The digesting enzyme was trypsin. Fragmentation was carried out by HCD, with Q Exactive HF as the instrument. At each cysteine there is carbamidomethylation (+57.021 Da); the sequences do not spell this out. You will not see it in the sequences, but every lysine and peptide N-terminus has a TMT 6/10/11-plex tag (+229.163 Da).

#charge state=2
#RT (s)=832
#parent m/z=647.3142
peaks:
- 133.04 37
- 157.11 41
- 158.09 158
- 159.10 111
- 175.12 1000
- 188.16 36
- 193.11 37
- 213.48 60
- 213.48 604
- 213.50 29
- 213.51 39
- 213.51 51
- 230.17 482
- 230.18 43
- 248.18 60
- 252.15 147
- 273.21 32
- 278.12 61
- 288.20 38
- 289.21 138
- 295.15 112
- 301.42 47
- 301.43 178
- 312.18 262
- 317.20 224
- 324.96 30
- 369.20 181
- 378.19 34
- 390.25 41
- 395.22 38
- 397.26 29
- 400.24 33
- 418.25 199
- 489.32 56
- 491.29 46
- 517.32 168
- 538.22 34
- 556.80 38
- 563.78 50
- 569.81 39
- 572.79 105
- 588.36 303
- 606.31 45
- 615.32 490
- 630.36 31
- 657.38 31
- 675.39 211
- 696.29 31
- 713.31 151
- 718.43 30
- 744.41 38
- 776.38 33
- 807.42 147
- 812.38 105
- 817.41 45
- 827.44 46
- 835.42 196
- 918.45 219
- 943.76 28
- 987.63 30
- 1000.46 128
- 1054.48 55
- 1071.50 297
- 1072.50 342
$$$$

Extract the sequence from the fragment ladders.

Charge 2+ and m/z 647.3142 put the neutral mass of the precursor at 1292.614 Da.

b fragments, read from the N-terminus, starting with one proton (1.007):
b1 317.20: +316.19 = S with the terminal +229.16
b2 418.25: +101.05 = T
b3 517.32: +99.07 = V
b4 588.36: +71.04 = A
b5 675.39: +87.03 = S
b6 835.42: +160.03 = C(+57.02)
Whole peptide (MH+, less water) minus the last b ion: 440.19 = an open gap

Partial sequence: STVASC(440.19 Da).

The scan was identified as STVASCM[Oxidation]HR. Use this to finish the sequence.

- M[Oxidation]HR: calculated 440.195, observed 440.19
Calculated mass 1292.617 Da; observed 1292.614 Da.

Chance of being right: 99%
Fragment matches:
175.12  y1+ +R
312.18  y2+ +H
317.20  b1+ +S
418.25  b2+ +T
517.32  b3+ +V
588.36  b4+ +A
675.39  b5+ +S
835.42  b6+ +C
157.11  y1-H2O+
158.09  y1-NH3+
295.15  y2-NH3+
395.22  y3-CH4SO+
713.31  y6-CH4SO+
812.38  y7-CH4SO+
400.24  b2-H2O+
657.38  b5-H2O+
817.41  b6-H2O+
918.45  b7-CH4SO+
289.21  a1+
390.25  a2+
489.32  a3+
807.42  a6+
615.32  parent-CH4SO++
133.04  immonium C(cam)
230.17  tag ion